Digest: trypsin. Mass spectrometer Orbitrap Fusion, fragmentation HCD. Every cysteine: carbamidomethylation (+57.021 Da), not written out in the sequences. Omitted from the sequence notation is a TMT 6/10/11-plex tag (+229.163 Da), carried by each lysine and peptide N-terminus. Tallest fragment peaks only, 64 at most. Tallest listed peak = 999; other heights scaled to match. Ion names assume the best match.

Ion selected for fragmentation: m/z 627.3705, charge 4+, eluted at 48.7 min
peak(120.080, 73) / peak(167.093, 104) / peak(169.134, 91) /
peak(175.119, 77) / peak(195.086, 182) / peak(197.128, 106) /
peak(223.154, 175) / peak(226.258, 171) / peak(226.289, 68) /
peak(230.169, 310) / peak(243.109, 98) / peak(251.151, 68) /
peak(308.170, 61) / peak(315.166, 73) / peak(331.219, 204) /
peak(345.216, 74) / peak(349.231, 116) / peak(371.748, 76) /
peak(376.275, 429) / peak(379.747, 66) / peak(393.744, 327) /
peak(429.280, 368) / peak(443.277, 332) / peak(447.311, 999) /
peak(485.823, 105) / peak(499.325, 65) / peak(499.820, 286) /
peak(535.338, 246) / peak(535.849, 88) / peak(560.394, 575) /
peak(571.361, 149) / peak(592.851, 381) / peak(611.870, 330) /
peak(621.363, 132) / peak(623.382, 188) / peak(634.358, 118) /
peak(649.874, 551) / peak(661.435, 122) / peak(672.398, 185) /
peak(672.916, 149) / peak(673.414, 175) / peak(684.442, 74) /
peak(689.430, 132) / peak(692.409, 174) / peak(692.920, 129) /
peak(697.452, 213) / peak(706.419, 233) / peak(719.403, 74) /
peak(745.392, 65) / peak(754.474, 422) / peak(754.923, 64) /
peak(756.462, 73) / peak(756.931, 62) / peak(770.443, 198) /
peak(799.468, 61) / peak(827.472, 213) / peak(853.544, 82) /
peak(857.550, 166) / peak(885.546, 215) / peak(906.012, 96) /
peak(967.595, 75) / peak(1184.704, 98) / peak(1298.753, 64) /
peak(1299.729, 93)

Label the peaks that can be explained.
376.275 y1 +K | 447.311 y2 +A | 560.394 y3 +I | 697.452 y4 +H | 349.231 y4++ | 754.474 y5 +G | 853.544 y6 +V | 967.595 y7 +N | 719.403 y12++ | 754.923 y13++ +A | 689.430 b4 | 345.216 b4++ | 393.744 b5++ +P | 885.546 b6 +V | 443.277 b6++ | 499.820 b7++ +I | 535.338 b8++ +A | 1184.704 b9 +D | 592.851 b9++ | 621.363 b10++ +G | 1298.753 b11 +G | 649.874 b11++ | 706.419 b12++ +I | 770.443 b13++ +Q | 827.472 b14++ +N | 672.398 b4-NH3 | 661.435 a4 | 857.550 a6 | 167.093 internal-GH-CO | 169.134 internal-VP-CO | 195.086 internal-GH | 197.128 internal-VP | 223.154 internal-HI-CO | 243.109 internal-QN | 251.151 internal-HI | 308.170 internal-GHI | 120.080 imm(F) | 230.169 tag ion

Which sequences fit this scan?
RFGVPVIADGGIQNVGHIAK
Posterior probability: 0.99
Other possibilities: nothing close

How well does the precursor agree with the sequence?
The m/z calculates to 627.3719, so the error is -2.3 ppm.

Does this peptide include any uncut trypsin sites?
Total missed: 1 (after R1).

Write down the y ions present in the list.
y1, y2, y3, y4, y5, y6, y7, y12 and y13.